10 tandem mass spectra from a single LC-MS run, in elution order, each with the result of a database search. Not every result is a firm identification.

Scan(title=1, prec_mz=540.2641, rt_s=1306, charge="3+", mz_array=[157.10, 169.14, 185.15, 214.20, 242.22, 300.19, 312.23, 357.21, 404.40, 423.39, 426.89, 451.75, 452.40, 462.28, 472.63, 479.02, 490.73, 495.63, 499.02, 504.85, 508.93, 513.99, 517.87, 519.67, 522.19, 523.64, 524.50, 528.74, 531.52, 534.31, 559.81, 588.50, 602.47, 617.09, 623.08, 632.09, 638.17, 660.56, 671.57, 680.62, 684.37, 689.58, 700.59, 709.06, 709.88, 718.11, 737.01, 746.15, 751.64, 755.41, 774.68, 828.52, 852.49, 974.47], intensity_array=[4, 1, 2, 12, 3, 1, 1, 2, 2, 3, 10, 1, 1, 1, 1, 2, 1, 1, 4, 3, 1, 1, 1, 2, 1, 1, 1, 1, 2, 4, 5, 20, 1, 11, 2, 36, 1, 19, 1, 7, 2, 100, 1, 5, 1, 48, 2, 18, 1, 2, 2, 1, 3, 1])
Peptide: [Carbamidomethyl]-ALDSGGSEGRVEATGR
Match probability: 25%
Other contenders: ALDSGGSEGRVE[Carbamidomethyl]ATGR - 20%; ALD[Carbamidomethyl]SGGSEGRVEATGR - 10%; ALDSGGSE[Carbamidomethyl]GRVEATGR - 5%
Positional isomers that this scan does not fully resolve.
What each peak is (best match):
689.58: y14++
632.09: y13++
588.50: y12++
746.15: y15++
214.20: a2+ or y2-H2O+
559.81: y11++
157.10: y1-H2O+
534.31: precursor-H2O+++
423.39: y8++
242.22: b2+
357.21: b3+
531.52: y10++
479.02: y9-H2O++

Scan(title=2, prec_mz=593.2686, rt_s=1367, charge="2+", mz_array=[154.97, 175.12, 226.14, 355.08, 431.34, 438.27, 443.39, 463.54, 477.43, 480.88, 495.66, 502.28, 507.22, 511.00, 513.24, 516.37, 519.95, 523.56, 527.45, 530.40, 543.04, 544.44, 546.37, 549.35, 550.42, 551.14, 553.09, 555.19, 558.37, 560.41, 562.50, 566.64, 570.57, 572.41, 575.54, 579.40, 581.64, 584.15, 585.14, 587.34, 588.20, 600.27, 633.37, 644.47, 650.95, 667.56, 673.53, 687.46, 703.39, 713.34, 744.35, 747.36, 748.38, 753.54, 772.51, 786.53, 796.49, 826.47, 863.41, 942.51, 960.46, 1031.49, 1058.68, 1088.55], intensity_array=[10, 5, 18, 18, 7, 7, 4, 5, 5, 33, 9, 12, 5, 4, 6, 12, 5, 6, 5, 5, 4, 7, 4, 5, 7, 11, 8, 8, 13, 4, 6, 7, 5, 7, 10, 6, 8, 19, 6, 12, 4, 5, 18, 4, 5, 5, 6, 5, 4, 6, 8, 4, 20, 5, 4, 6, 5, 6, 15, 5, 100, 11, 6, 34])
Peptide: PGAPDDMAAQGR
Match probability: 99%
Intensity explained: 53% | Bond coverage: 10 of 11 | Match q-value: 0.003
What each peak is:
960.46: y9+
1088.55: y11+
480.88: y9++
748.38: y7+
584.15: precursor-H2O++
633.37: y6+
226.14: b3+
863.41: y8+
502.28: y5+
516.37: y10++
1031.49: y10+
154.97: b2+
438.27: b5+
431.34: y4+
826.47: b9+
942.51: y9-H2O+
175.12: y1+

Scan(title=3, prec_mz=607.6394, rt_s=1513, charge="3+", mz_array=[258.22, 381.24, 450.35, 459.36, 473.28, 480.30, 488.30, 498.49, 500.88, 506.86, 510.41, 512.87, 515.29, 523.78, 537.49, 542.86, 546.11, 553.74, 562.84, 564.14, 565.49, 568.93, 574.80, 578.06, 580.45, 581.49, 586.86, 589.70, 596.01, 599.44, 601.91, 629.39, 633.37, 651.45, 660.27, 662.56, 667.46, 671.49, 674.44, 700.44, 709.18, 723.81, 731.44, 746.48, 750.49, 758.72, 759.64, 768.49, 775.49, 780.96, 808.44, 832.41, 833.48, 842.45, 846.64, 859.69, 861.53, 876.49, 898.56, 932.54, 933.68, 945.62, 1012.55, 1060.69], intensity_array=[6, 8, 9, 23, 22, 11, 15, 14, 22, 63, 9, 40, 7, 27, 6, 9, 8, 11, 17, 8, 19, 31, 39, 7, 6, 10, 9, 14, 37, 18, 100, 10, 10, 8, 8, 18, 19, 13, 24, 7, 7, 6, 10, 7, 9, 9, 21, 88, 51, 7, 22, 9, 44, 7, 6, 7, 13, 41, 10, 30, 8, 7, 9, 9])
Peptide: VWH[Carbamidomethyl]QAEHTTADLVTR
Match probability: 85%
Intensity explained: 49% | Bond coverage: 9 of 14 | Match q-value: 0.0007
What each peak is:
601.91: precursor-H2O+++
768.49: y13++
775.49: y7+
876.49: y8+
512.87: y13+++
523.78: b8++
674.44: y6+
473.28: b7++
808.44: b6+
565.49: b9-H2O++
667.46: b11++
662.56: y12-H2O++
562.84: y10-H2O++
488.30: y4+
498.49: y9-H2O++
671.49: y12++
861.53: y14++
480.30: b3+
651.45: a5+
945.62: b7+
723.81: b12++

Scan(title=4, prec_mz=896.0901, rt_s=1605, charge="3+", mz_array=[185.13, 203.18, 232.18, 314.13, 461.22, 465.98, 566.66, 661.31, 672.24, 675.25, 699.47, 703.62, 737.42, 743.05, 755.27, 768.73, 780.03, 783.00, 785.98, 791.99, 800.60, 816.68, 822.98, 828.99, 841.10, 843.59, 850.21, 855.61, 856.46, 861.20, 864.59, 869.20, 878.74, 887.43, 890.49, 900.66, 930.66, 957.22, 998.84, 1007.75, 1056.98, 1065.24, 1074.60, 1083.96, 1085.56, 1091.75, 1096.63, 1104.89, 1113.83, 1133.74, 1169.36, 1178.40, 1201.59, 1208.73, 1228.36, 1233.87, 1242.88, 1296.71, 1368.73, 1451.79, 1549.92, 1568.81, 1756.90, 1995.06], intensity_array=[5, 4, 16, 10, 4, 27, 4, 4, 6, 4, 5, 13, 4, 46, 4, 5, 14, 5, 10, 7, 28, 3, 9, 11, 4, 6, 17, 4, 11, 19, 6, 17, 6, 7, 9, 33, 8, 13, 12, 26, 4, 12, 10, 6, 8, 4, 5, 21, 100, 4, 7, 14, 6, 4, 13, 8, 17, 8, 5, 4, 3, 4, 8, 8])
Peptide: TTEEPDTLTVH[Carbamidomethyl]GSESDLRGASVDGR
Match probability: 60%
Other contenders: TTEEPDTLTVHGSE[Carbamidomethyl]SDLRGASVDGR - 10%; TTEEPDTLTVHGSESD[Carbamidomethyl]LRGASVDGR - 5%
Positional isomers that this scan does not fully resolve.
What each peak is (best match):
1113.83: y21++
743.05: y21+++
900.66: y17++
800.60: y15++
465.98: y9++
1007.75: y19++
1104.89: y21-H2O++ or y21-NH3++
1242.88: y23++
850.21: y16++
232.18: y2+
1178.40: y22++
957.22: y18++
703.62: y14++
1228.36: b23++
998.84: y19-H2O++ or y19-NH3++
1065.24: y20++
828.99: y23+++
314.13: b3-H2O+
785.98: y22+++
890.49: precursor-H2O+++
822.98: y23-H2O+++
1756.90: b16+
930.66: y9+
887.43: b8+
878.74: b16++
672.24: y19+++
185.13: b2-H2O+
661.31: y7+
841.10: y16-H2O++
203.18: b2+
675.25: y13++
461.22: b4+

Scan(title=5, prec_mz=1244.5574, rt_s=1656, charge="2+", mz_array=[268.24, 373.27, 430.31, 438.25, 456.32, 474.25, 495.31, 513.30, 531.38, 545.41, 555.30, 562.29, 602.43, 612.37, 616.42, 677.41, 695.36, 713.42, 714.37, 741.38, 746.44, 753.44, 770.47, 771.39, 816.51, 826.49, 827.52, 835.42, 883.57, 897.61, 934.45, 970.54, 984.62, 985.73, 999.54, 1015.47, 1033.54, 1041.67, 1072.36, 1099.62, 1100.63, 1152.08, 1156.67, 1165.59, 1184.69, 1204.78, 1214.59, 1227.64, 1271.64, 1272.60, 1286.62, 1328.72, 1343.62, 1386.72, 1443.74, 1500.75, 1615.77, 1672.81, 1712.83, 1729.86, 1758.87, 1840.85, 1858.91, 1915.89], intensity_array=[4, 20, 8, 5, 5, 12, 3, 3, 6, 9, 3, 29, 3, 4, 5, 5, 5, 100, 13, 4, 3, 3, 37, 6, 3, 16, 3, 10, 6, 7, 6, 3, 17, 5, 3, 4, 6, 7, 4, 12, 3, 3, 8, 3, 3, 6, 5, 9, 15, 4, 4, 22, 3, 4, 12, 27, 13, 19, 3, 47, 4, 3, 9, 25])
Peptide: VSVEGTGEGGDGD[Carbamidomethyl]GDDSALPAATPTR
Match probability: 35%
Other contenders: VSVEGTGEGGDGDGDD[Carbamidomethyl]SALPAATPTR - 15%; VSVEGTGEGGDGDGD[Carbamidomethyl]DSALPAATPTR - 15%; VSVEGTGEGGD[Carbamidomethyl]GDGDDSALPAATPTR - 5%
Positional isomers that this scan does not fully resolve.
What each peak is (best match):
713.42: y7+
1729.86: y18+
1500.75: y15+
1915.89: y20+
373.27: y3+
1672.81: y17+
984.62: y10+
826.49: y8+
1271.64: y13+
1615.77: y16+
714.37: y7+ 13C
474.25: y4+
1099.62: y11+
1443.74: y14+
1858.91: y19+
545.41: y5+
897.61: y9+
985.73: y10+ 13C
616.42: y6+
456.32: y4-H2O+
695.36: y7-H2O+
1214.59: y12+
268.24: b3-H2O+
741.38: b8-H2O+
612.37: b7-H2O+
1272.60: y13+ 13C
827.52: y8+ 13C
1712.83: y18-NH3+
602.43: a7+
1840.85: y19-H2O+
1100.63: y11+ 13C
555.30: b6-H2O+
970.54: b11-H2O+
816.51: b9+

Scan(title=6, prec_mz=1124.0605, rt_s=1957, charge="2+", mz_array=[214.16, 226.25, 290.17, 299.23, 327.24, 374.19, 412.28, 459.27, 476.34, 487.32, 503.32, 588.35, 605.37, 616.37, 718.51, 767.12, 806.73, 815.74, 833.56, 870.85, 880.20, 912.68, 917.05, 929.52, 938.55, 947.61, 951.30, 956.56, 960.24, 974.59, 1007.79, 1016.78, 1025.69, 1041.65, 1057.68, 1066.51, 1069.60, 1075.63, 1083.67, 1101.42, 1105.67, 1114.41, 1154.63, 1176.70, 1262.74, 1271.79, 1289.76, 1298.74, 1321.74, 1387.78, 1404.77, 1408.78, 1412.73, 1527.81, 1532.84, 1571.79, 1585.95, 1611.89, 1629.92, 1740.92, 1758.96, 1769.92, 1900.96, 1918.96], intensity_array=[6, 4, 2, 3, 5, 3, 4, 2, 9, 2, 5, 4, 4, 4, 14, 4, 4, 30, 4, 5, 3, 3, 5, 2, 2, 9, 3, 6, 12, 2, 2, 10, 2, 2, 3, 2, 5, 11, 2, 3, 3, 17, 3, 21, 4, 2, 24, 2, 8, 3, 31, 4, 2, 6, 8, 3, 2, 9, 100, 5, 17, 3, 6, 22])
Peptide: GGVIC[Carbamidomethyl]EPKDLTQNDLESLTR via the M+2 peak
Match probability: 99%
Intensity explained: 83% | Bond coverage: 14 of 19
What each peak is:
1629.92: y14+
1404.77: y12+
815.74: y14++
1289.76: y11+
1918.96: y16+
1176.70: y10+
1114.41: precursor-H2O++
1758.96: y15+
718.51: y6+
960.24: y16++
1075.63: y9+
1016.78: y17++
1611.89: y14-H2O+
947.61: y8+
476.34: y4+
1532.84: y13+
956.56: b9+
1527.81: b14+
214.16: b3+
1900.96: y16-H2O+
1740.92: y15-H2O+
1069.60: b10+
327.24: b4+
616.37: b6+
833.56: y7+
605.37: y5+
767.12: y13++
880.20: y15++
1769.92: b16+
1387.78: y12-NH3+
299.23: a4+
487.32: b5+
1041.65: a10+
938.55: b9-H2O+
1412.73: b13+
1298.74: b12+
929.52: y8-H2O+
1271.79: y11-H2O+

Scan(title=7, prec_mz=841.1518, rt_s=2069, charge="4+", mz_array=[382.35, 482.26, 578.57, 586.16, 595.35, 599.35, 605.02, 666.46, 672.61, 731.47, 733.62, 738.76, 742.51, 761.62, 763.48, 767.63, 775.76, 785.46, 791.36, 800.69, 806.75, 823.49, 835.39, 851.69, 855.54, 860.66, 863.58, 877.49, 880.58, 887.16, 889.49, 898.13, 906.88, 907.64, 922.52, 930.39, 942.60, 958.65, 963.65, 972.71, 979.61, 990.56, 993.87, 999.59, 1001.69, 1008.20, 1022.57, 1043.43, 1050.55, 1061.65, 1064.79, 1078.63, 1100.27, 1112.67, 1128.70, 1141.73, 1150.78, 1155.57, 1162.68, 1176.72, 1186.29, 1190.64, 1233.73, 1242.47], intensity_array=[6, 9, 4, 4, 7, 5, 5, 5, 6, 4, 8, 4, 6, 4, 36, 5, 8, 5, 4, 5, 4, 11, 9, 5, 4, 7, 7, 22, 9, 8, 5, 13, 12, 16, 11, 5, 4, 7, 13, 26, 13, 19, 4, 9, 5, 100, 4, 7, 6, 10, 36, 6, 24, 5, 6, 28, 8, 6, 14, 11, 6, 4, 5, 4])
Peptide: LEANEEHC[Carbamidomethyl]ETRVEQSMALATALNPAIGYDK via the M+1 peak
Match probability: 99%
Intensity explained: 64% | Bond coverage: 15 of 29 | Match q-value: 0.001
What each peak is:
1008.20: b17++
1064.79: b18++
763.48: y7+
1141.73: b20-H2O++
972.71: b16++
1100.27: b19++
877.49: y8+
990.56: y9+
1162.68: y11+
898.13: b15-H2O++
979.61: b27+++
963.65: b16-H2O++
906.88: b15++
823.49: b7+
1061.65: y10+
482.26: y4+
1150.78: b20++
595.35: y5+
863.58: b14++
382.35: y7++
1186.29: b21++
1233.73: y12+
666.46: y6+

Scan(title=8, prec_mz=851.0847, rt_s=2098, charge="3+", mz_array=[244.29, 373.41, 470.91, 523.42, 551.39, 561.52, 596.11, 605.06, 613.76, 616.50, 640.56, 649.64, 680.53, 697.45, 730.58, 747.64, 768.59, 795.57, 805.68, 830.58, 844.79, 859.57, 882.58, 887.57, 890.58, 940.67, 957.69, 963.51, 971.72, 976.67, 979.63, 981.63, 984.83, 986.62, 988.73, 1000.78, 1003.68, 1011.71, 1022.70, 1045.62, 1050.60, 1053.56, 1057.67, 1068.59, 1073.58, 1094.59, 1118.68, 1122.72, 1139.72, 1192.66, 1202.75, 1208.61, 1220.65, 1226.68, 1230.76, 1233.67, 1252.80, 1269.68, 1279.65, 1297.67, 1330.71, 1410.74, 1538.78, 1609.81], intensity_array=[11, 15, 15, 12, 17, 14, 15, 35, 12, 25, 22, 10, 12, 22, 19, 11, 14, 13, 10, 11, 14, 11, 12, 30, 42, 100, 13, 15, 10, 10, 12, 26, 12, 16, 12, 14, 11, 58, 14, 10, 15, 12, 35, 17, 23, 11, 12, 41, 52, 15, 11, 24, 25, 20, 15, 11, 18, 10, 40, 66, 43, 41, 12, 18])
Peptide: QREIDSSAVAYPDDIPIAFEEGK via the M+1 peak
Match probability: 99%
Intensity explained: 20% | Bond coverage: 10 of 22 | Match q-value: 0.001
What each peak is:
1330.71: y12+
890.58: y8+
1057.67: b10+
887.57: b8+
1220.65: b11+
986.62: b9+
680.53: y6+
1118.68: y10+
747.64: y13++
1202.75: b22++ or y22-H2O++
1003.68: y9+
1233.67: y11+
971.72: b18++

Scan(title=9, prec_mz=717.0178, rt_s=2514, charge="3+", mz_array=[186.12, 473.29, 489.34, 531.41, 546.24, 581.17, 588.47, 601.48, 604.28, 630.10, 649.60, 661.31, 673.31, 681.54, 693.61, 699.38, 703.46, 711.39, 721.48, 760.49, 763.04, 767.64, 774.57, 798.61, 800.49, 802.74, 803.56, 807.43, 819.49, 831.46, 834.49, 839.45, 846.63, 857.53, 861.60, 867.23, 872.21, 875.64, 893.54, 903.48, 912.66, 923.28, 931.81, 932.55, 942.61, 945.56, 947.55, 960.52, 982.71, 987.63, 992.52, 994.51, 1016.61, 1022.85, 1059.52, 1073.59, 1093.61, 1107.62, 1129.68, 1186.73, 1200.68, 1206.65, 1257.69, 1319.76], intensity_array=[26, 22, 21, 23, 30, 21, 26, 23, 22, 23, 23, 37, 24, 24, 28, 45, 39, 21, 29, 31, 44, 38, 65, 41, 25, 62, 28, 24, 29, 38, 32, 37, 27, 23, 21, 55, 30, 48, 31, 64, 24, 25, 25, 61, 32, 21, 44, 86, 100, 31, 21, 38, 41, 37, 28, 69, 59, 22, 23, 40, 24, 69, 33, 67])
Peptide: NATEEAFEALIEAVDGE[Carbamidomethyl]KR
Match probability: 35%
Other contenders: NATEEAFEALIEAVD[Carbamidomethyl]GEKR - 15%; NATEEAFEALIEAVDGEK[Carbamidomethyl]R - 15%; NATEEAFEALIE[Carbamidomethyl]AVDGEKR - 5%
Positional isomers that this scan does not fully resolve.
What each peak is (best match):
982.71: y17++
960.52: y8+
1073.59: y9+
802.74: b15++ or y14++
867.23: y15++
1186.73: y10+
831.46: y7+
767.64: y13++
661.31: y5+
1257.69: y11+
760.49: y6+
546.24: y4+
1059.52: b10-NH3+
186.12: b2+
931.81: y16++
473.29: b9-H2O++
711.39: precursor-H2O+++
489.34: y3+

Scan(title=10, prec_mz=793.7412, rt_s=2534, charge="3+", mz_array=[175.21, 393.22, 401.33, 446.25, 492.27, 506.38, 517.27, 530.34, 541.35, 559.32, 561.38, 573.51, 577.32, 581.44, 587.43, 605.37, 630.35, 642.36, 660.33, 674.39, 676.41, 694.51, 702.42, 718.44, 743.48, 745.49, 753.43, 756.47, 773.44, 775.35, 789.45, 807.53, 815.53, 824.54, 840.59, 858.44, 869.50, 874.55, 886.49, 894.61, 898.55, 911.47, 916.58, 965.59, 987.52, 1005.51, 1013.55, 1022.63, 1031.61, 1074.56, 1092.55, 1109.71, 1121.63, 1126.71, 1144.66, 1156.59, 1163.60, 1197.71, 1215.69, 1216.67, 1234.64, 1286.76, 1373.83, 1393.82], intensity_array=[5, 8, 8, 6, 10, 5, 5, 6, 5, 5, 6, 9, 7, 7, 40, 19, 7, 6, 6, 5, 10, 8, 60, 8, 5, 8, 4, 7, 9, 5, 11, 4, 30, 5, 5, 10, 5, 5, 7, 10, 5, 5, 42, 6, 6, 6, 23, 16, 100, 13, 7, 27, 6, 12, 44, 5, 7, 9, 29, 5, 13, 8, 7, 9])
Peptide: IDGGYVLASESAAIDTLDGELIR via the M+1 peak
Match probability: 99%
Intensity explained: 70% | Bond coverage: 16 of 22 | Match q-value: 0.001
What each peak is:
1031.61: y9+
702.42: y6+
1144.66: y10+
916.58: y8+
587.43: y5+
815.53: y7+
1215.69: y11+
1013.55: y9-H2O+
605.37: b6+
1234.64: b13+
1074.56: b11-H2O+
1126.71: y10-H2O+
789.45: b8+
858.44: b9-H2O+
773.44: b16-H2O++
1197.71: y11-H2O+
573.51: b12-H2O++
718.44: b7+
401.33: y3+
1286.76: y12+
1373.83: y13+
1163.60: b12+
577.32: a6+
1092.55: b11+
987.52: b10-H2O+
1005.51: b10+
530.34: y4+
674.39: b14++
506.38: b5+
898.55: y8-H2O+
175.21: y1+

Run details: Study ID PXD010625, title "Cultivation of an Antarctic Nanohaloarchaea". Cell pellet bead-beaten in RIPA buffer; proteins separated on 3-8% Tris-acetate gel, silver-stained, sliced by size range, reduced, alkylated, trypsin-digested in gel; nanoLC-MS/MS on Orbitrap Fusion Lumos. Digestion protease: trypsin. The mass spectrometer used for acquisition was Orbitrap Fusion Lumos. Fragments were measured at unit resolution, so match them within 0.5 m/z.